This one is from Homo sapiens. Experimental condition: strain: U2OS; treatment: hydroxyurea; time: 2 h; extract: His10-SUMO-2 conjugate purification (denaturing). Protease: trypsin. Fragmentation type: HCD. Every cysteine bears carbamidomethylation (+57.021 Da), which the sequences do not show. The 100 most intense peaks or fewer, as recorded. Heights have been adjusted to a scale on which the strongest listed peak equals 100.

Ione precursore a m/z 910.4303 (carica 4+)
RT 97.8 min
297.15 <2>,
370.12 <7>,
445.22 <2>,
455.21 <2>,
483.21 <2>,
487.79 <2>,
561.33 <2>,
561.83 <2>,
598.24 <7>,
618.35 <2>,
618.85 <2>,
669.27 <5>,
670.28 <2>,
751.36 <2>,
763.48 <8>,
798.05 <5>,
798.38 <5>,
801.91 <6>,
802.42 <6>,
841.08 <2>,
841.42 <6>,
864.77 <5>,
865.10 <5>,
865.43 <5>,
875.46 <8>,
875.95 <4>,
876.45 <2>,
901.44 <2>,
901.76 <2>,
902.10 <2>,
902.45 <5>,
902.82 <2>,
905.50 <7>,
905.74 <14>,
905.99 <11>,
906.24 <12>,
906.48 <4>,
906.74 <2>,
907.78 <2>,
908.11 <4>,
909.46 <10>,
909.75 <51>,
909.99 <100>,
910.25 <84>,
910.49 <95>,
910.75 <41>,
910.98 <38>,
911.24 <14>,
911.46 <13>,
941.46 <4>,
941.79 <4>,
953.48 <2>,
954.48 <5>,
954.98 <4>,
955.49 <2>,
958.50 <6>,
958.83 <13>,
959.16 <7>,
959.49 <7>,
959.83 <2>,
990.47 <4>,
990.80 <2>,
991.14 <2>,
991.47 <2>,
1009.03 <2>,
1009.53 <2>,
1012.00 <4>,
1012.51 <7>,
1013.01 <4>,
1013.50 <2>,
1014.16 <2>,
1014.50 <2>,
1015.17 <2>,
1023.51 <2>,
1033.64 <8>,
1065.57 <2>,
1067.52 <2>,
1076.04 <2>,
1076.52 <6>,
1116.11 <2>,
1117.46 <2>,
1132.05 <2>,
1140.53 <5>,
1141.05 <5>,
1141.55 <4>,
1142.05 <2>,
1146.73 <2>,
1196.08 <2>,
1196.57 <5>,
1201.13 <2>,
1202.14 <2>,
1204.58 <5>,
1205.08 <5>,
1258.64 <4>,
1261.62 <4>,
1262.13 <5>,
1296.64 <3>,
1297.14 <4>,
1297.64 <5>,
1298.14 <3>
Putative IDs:
  Q(+0.98)EELDAMTQALQEQDSAFGAVHAQMHAAVGQLGR: fair
  QEELDAMTQALQEQ(+0.98)DSAFGAVHAQMHAAVGQLGR: speculative
  QEELDAMTQ(+0.98)ALQEQDSAFGAVHAQMHAAVGQLGR: speculative
Same sequence; the site is what is uncertain.
Observed mass: 3637.692 Da
Ion assignments (first sequence):
* 370.12 = b3-H2O
* 483.21 = b4-H2O
* 598.24 = b5-H2O
* 669.27 = b6-H2O
* 670.28 = b6-H2O 13C
* 801.91 = y16^2
* 841.08 = y24^3
* 864.77 = y25^3
* 865.10 = y25^3 13C
* 865.43 = y25^3 13C2
* 875.46 = y17^2
* 875.95 = y17^2 13C
* 902.45 = y18-NH3^2
* 954.48 = y19^2
* 954.98 = y19^2 13C
* 955.49 = y19^2 13C2
* 1012.00 = y20^2
* 1012.51 = y20^2 13C
* 1013.01 = y20^2 13C2
* 1067.52 = y21-NH3^2
* 1076.04 = y21^2
* 1132.05 = y22-NH3^2
* 1140.53 = y22^2
* 1196.08 = y23-NH3^2
* 1204.58 = y23^2
* 1205.08 = y23^2 13C
* 1296.64 = y25^2
* 1297.14 = y25^2 13C
* 1297.64 = y25^2 13C2
* 1298.14 = y25^2 13C3